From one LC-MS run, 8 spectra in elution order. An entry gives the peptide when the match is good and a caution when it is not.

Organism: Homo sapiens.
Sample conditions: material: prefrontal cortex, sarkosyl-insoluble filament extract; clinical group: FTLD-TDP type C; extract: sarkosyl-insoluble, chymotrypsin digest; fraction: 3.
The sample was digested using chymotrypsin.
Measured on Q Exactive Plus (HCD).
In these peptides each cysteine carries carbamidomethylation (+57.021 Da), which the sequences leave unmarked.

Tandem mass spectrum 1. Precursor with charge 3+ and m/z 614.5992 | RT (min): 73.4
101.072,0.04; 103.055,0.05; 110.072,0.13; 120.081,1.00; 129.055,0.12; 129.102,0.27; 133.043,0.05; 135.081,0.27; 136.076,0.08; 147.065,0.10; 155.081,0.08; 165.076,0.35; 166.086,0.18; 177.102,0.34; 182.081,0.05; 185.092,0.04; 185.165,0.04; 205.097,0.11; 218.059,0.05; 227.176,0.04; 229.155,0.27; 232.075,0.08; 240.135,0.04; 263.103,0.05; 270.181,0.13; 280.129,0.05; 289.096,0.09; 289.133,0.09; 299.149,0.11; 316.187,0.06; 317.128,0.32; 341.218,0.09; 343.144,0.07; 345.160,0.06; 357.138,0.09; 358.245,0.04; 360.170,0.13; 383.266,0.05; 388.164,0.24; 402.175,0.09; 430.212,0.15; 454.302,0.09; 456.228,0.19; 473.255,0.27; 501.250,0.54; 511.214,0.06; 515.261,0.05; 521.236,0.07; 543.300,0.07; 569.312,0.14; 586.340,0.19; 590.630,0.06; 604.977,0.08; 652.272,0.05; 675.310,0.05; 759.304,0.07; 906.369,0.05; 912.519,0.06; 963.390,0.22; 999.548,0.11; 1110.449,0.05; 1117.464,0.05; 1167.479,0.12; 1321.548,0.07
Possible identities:
1. GFGDSRGGGGN(+0.98)FGPGPGSNF | favoured, 80%
Peak identities:
mz,ion
120.081,Imm-F
166.086,y1+
177.102,a2+
205.097,b2+
263.103,y2-NH3+
280.129,y2+
521.236,y5+
652.272,b15-H2O++
675.310,y7+
963.390,b11+
1110.449,b12+
1167.479,b13+
1321.548,b15+

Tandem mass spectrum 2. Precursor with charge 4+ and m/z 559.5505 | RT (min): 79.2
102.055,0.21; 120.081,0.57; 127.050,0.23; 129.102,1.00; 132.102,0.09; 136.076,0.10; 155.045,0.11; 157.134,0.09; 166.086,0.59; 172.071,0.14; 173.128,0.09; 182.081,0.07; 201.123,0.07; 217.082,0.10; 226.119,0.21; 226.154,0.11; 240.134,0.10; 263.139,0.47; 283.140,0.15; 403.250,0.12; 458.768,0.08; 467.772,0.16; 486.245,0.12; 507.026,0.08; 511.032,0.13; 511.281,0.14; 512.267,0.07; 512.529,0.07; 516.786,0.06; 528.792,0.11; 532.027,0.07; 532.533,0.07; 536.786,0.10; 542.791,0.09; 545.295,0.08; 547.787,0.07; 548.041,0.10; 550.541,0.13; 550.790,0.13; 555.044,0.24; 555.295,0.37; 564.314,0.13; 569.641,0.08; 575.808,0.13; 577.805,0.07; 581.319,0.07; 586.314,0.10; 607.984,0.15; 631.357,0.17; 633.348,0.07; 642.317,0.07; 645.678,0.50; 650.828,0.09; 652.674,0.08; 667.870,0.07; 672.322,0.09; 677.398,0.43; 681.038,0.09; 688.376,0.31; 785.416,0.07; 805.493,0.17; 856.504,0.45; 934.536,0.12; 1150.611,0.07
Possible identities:
1. GNKIDRTDAISEEKLREIF picked at isotope +1 | secure, 99%
Peak identities:
mz,ion
102.055,Imm-E
120.081,Imm-F
155.045,b2-NH3+
166.086,y1+
172.071,b2+
173.128,int. IS-CO
201.123,int. IS
217.082,int. TD
283.140,b3-NH3+
403.250,y6++
458.768,y7-H2O++
467.772,y7++
486.245,b9++
542.791,b10++
555.044,precursor-NH3++++
555.295,precursor-NH3++++ 13C
564.314,y4+
569.641,y14+++
575.808,y9++
607.984,y15+++
642.317,b12-NH3++
645.678,y16+++
650.828,b12++
652.674,b17+++
667.870,y11++
677.398,y5+
688.376,y17+++
805.493,y6+
934.536,y7+
1150.611,y9+

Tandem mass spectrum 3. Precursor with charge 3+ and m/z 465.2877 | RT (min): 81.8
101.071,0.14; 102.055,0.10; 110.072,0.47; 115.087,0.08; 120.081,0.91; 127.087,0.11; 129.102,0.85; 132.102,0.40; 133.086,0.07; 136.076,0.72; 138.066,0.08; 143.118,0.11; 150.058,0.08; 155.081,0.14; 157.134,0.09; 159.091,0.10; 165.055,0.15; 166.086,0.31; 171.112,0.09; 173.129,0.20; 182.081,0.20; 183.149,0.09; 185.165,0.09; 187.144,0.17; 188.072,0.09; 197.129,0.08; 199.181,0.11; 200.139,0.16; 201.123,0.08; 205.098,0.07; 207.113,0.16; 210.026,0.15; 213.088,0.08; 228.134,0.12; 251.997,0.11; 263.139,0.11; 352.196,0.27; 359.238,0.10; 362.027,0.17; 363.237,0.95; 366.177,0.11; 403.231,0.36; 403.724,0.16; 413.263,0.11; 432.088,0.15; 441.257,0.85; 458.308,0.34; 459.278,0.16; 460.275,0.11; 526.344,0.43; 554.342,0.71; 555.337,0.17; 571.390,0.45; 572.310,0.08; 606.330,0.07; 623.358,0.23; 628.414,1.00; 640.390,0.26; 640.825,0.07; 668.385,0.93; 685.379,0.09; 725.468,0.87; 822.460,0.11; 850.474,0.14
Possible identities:
1. RLGGGLNPGLVRAL picked at isotope +1 | secure, 99%
Peak identities:
mz,ion
127.087,b2-NH3++
132.102,y1+
143.118,int. LG-CO
155.081,int. PG
171.112,int. LG
200.139,int. LN-CO
228.134,int. LN
359.238,y3+
363.237,y7++
413.263,a5+
441.257,b5+
458.308,y4+
459.278,precursor-NH3+++
526.344,a6+
554.342,b6+
571.390,y5+
628.414,y6+
640.390,a7+
668.385,b7+
725.468,y7+
822.460,b9+

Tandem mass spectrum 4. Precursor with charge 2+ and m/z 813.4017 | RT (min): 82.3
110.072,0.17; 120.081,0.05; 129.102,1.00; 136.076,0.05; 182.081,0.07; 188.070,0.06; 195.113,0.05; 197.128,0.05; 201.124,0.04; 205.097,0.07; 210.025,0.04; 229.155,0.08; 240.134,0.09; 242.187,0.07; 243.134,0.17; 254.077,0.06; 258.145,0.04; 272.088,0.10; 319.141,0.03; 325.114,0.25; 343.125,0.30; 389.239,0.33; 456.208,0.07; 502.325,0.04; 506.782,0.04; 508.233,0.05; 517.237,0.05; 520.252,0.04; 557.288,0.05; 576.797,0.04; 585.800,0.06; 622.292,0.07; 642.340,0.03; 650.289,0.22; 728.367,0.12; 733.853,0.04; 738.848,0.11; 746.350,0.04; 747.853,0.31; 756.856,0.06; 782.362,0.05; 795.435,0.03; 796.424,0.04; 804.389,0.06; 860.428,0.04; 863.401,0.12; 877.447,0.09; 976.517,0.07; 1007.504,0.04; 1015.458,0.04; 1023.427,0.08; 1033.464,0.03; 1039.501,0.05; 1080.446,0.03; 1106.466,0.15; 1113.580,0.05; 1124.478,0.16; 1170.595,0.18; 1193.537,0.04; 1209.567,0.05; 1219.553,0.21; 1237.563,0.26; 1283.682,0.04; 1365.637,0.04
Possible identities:
1. SN(-17.03)SALGHVNCTIKEL | favoured, 70%
Peak identities:
mz,ion
110.072,Imm-H
240.134,int. KE-H2O
242.187,int. IK
243.134,y2-H2O+
254.077,b3-H2O+
258.145,int. KE
272.088,b3+
325.114,b4-H2O+
343.125,b4+
389.239,y3+
456.208,b5+
502.325,y4+
557.288,y9++
576.797,y10-H2O++
585.800,y10++
622.292,a7+
642.340,y11++
650.289,b7+
738.848,b14-H2O++
747.853,b14++
804.389,precursor-H2O++
863.401,b9+
877.447,y7+
976.517,y8+
1023.427,b10+
1106.466,b11-H2O+
1113.580,y9+
1124.478,b11+
1170.595,y10+
1209.567,a12+
1219.553,b12-H2O+
1237.563,b12+
1283.682,y11+

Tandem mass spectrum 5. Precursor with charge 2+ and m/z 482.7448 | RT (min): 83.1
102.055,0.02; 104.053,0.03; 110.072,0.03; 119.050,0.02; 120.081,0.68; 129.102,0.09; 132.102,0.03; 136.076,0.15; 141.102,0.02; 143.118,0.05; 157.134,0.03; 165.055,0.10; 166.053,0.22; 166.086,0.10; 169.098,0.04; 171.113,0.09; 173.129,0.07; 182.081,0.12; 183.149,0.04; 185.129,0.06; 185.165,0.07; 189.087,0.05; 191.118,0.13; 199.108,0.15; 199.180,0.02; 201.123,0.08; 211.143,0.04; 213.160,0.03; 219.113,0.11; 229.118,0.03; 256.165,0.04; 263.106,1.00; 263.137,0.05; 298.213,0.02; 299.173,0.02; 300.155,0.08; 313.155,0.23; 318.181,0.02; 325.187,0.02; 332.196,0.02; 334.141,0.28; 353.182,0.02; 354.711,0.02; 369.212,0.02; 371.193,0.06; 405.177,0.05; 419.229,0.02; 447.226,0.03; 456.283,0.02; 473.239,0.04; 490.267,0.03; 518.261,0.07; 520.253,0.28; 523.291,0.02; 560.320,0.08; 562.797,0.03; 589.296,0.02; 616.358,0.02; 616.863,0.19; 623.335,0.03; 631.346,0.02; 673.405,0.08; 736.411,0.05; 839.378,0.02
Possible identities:
1. FADIALAPM(+15.99) | secure, 99%
Peak identities:
mz,ion
102.055,y1-CH4SO+
104.053,Imm-M
120.081,Imm-F
141.102,int. AP-CO
157.134,int. IA-CO
166.053,y1+
169.098,int. AP
185.129,int. IA
191.118,a2+
199.108,y2-CH4SO+
201.123,int. DI-CO
219.113,b2+
229.118,int. DI
256.165,int. ALA
263.106,y2+
298.213,int. IAL
300.155,int. ADI
334.141,b3+
371.193,int. ADIA
419.229,a4+
447.226,b4+
490.267,a5+
518.261,b5+
631.346,b6+

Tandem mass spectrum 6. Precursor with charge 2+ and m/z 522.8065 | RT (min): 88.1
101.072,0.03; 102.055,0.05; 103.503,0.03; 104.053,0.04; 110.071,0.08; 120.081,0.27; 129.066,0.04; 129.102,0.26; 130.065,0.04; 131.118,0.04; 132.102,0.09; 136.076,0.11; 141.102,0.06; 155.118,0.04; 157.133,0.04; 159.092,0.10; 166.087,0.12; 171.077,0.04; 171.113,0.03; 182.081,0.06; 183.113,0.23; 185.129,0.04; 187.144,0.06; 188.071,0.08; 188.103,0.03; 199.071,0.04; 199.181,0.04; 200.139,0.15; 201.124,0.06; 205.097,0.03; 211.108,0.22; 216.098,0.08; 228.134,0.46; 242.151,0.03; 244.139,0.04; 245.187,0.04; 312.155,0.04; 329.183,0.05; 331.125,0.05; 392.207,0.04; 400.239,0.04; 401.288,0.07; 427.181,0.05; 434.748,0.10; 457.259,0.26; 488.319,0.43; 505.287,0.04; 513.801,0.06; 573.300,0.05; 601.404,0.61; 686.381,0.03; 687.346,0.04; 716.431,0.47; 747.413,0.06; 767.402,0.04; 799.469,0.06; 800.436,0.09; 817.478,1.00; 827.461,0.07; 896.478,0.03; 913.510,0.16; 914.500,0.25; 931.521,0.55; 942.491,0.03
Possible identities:
1. INTDLSRIL | secure, 99%
Peak identities:
mz,ion
132.102,y1+
183.113,int. LS-H2O
188.103,int. NT-CO
200.139,a2+
201.124,int. LS
211.108,b2-NH3+
216.098,int. NT
228.134,b2+
244.139,int. SR
245.187,y2+
312.155,b3-NH3+
329.183,b3+
331.125,int. NTD
392.207,b7-NH3++
400.239,y7-H2O++
401.288,y3+
427.181,b4-NH3+
457.259,b8++
488.319,y4+
513.801,precursor-H2O++
601.404,y5+
716.431,y6+
799.469,y7-H2O+
817.478,y7+
896.478,b8-NH3+
913.510,b8+
914.500,y8-NH3+
931.521,y8+

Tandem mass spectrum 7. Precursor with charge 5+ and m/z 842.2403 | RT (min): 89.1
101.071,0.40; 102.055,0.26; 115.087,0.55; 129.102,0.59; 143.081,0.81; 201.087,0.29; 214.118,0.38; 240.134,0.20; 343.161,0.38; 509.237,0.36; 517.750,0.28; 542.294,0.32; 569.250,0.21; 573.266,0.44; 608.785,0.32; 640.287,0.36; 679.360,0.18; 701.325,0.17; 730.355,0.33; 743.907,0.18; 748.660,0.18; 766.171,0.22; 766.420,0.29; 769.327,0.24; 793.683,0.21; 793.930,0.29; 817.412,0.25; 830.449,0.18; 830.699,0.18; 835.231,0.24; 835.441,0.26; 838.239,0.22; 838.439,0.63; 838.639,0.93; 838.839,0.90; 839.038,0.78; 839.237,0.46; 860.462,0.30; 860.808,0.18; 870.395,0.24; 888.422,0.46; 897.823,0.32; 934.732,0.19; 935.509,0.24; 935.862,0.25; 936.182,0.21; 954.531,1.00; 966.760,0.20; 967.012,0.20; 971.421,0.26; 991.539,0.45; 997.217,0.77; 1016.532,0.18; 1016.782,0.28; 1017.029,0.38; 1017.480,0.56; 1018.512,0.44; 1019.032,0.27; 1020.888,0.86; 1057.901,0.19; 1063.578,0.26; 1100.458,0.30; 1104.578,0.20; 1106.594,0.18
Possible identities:
1. AAAEKAGMSAEQAQGLLEKIATPKVKNQLKETTEAACRY picked at isotope +2 | probable, 95%
Peak identities:
mz,ion
101.071,Imm-Q
102.055,Imm-E
115.087,a2+
143.081,b2+
201.087,int. AE
214.118,b3+
343.161,b4+
509.237,b11++
542.294,b6+
569.250,y4+
573.266,b12++
608.785,b13++
640.287,y5+
679.360,y17+++
701.325,b15++
730.355,b8+
769.327,y6+
838.239,precursor-H2O^5
838.439,precursor-NH3^5
838.639,precursor-NH3^5 13C
838.839,precursor-NH3^5 13C2
839.038,precursor-NH3^5 13C3
888.422,b10+
897.823,y23+++
935.509,y24+++
954.531,y25+++
971.421,y8+
997.217,y26+++
1020.888,y27+++
1063.578,y28+++
1100.458,y9+
1104.578,y19++
1106.594,y29+++

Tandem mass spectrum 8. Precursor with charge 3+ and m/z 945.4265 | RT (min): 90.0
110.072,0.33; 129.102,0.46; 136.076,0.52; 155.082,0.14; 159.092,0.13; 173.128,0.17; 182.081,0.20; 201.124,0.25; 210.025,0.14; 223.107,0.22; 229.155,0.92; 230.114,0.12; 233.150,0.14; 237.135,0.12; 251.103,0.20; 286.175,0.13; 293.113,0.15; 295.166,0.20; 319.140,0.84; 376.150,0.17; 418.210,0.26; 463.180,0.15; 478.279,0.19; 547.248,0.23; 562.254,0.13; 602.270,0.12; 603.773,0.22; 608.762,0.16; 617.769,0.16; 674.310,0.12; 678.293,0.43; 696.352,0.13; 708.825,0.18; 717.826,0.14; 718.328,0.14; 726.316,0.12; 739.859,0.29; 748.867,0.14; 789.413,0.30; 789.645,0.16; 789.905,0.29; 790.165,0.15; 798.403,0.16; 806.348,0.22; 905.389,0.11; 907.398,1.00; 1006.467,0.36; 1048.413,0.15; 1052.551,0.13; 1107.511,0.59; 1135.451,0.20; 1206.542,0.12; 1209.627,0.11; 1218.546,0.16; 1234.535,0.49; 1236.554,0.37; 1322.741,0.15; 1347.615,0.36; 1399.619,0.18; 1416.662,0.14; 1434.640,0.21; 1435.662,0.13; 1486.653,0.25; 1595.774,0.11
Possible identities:
1. GSSSGSQGREDSVLSYETVTQMEVHY picked at isotope +1 | secure, 99%
Peak identities:
mz,ion
110.072,Imm-H
136.076,Imm-Y
173.128,int. LS-CO
182.081,y1+
201.124,int. LS
223.107,int. SY-CO
230.114,int. TQ
237.135,int. VH
251.103,int. SY
293.113,int. YE
319.140,y2+
376.150,b5+
418.210,y3+
463.180,b6+
547.248,y4+
608.762,b13-H2O++
617.769,b13++
674.310,b14++
678.293,y5+
708.825,b15-H2O++
717.826,b15++
718.328,b15++ 13C
806.348,y6+
905.389,b18-H2O++
907.398,y7+
1006.467,y8+
1107.511,y9+
1135.451,b12+
1206.542,a13+
1218.546,y10-H2O+
1234.535,b13+
1236.554,y10+
1347.615,b14+
1399.619,y11+
1434.640,b15+
1486.653,y12+